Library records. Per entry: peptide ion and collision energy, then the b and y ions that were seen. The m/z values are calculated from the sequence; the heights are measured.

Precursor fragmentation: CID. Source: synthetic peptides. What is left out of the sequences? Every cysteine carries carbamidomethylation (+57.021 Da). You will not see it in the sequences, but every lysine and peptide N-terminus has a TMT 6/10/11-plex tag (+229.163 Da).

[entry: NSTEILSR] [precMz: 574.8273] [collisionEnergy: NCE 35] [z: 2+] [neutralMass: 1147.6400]
m/z | Abundance | label
175.119 | 1600 | y1
244.663 | 267 | y4^2+
262.151 | 533 | y2
344.213 | 1200 | b1
359.708 | 267 | y6^2+
375.235 | 800 | y3
403.224 | 400 | y7^2+
431.245 | 800 | b2
488.319 | 5864 | y4
532.293 | 800 | b3
617.362 | 667 | y5
661.335 | 8267 | b4
718.409 | 2267 | y6
774.419 | 10000 | b5
805.441 | 1866 | y7
887.504 | 5469 | b6
974.536 | 4133 | b7
//

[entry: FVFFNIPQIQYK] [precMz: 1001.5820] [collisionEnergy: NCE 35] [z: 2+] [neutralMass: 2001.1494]
m/z | Abundance | label
376.276 | 1100 | y1
377.239 | 1500 | b1
476.307 | 1899 | b2
539.339 | 1700 | y2
623.375 | 2200 | b3
667.398 | 1801 | y3
770.444 | 2200 | b4
780.482 | 1200 | y4
884.487 | 10000 | b5
908.540 | 300 | y5
1005.593 | 1500 | y6
1118.677 | 1300 | y7
1222.682 | 400 | b8
1232.720 | 1600 | y8
1335.766 | 600 | b9
1379.788 | 1400 | y9
1463.825 | 400 | b10
1526.857 | 1200 | y10
1625.925 | 600 | y11
1626.888 | 800 | b11
//

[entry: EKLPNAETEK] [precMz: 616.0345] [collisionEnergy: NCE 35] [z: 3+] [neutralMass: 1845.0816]
m/z | Abundance | label
188.642 | 200 | y1^2+
303.687 | 200 | y3^2+
359.213 | 5200 | b1
376.276 | 3301 | y1
415.281 | 7002 | b3^2+
460.748 | 100 | y6^2+
463.807 | 800 | b4^2+
505.318 | 2300 | y2
509.274 | 1400 | y7^2+
520.829 | 10000 | b5^2+
556.347 | 6201 | b6^2+
565.816 | 300 | y8^2+
606.366 | 6299 | y3
620.869 | 1000 | b7^2+
671.393 | 2400 | b8^2+
716.471 | 1100 | b2
735.409 | 5000 | y4
744.445 | 3799 | y9^2+
806.446 | 2700 | y5
829.555 | 2300 | b3
920.489 | 600 | y6
926.608 | 100 | b4
1017.541 | 3999 | y7
1040.651 | 200 | b5
1111.688 | 100 | b6
1130.625 | 500 | y8
1240.730 | 300 | b7
1341.778 | 100 | b8
1470.820 | 100 | b9
//

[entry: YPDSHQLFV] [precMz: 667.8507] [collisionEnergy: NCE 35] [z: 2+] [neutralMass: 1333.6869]
m/z | Abundance | label
393.234 | 200 | b1
415.206 | 500 | b5^2+
479.235 | 7900 | b6^2+
490.286 | 300 | b2
506.297 | 200 | y4
535.777 | 10000 | b7^2+
605.313 | 2300 | b3
609.311 | 8599 | b8^2+
692.345 | 300 | b4
730.388 | 800 | y6
829.404 | 1200 | b5
845.415 | 300 | y7
942.468 | 200 | y8
957.463 | 400 | b6
1070.547 | 200 | b7
//

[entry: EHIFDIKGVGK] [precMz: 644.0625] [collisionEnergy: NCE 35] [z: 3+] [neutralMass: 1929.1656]
m/z | Abundance | label
359.213 | 800 | b1
376.276 | 400 | y1
433.297 | 800 | y2
436.229 | 100 | b5^2+
473.826 | 800 | y5^2+
496.272 | 800 | b2
530.368 | 10000 | y6^2+
532.366 | 300 | y3
587.882 | 500 | y7^2+
589.387 | 1200 | y4
609.356 | 800 | b3
661.416 | 1500 | y8^2+
671.400 | 1000 | b7^2+
699.911 | 500 | b8^2+
717.958 | 1000 | y9^2+
749.445 | 400 | b9^2+
756.424 | 300 | b4
777.956 | 200 | b10^2+
786.487 | 2400 | y10^2+
871.451 | 3701 | b5
946.645 | 200 | y5
984.535 | 300 | b6
1059.729 | 200 | y6
//